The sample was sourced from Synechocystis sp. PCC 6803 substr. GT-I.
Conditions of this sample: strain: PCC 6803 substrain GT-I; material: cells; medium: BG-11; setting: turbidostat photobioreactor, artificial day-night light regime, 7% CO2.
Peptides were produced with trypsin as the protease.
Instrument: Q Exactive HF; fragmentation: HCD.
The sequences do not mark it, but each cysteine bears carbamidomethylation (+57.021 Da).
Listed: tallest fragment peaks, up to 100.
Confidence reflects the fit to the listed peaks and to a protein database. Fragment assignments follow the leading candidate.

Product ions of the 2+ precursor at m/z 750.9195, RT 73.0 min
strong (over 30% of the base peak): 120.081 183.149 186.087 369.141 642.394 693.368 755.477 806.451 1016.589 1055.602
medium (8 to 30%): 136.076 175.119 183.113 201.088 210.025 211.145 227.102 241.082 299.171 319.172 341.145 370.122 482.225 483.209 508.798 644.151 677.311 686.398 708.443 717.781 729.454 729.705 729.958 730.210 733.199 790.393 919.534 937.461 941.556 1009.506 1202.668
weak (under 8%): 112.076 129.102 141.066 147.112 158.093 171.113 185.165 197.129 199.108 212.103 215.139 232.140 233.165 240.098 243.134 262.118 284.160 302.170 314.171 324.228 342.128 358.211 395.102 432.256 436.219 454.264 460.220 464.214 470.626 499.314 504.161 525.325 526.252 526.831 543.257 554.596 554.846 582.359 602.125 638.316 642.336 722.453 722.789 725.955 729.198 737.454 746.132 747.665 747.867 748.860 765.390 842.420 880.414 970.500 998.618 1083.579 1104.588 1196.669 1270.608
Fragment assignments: 120.081 = immonium F | 158.093 = a2 | 175.119 = y1 | 186.087 = b2 | 232.140 = y2 | 299.171 = b3 | 319.172 = y3 | 324.228 = LPL internal | 432.256 = y4 | 543.257 = b5-NH3 | 642.394 = y6 | 755.477 = y7 | 842.420 = b7-NH3 | 941.556 = y8 | 1055.602 = y9 | 1202.668 = y10
Best hit: ANLFNWLPLLSGR
Assignment confidence: confident
Other candidates: none
PTMs: none
Molecular formula: C71H109N19O17
Precursor mass error: -0.3 ppm
Bonds covered: 10 of 12
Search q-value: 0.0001
Source protein: Probable glutaredoxin slr1562 (slr1562, P74593)
Observed mass: 1499.824 Da
Residues whose order the peaks leave open: A1-N2, P8-L9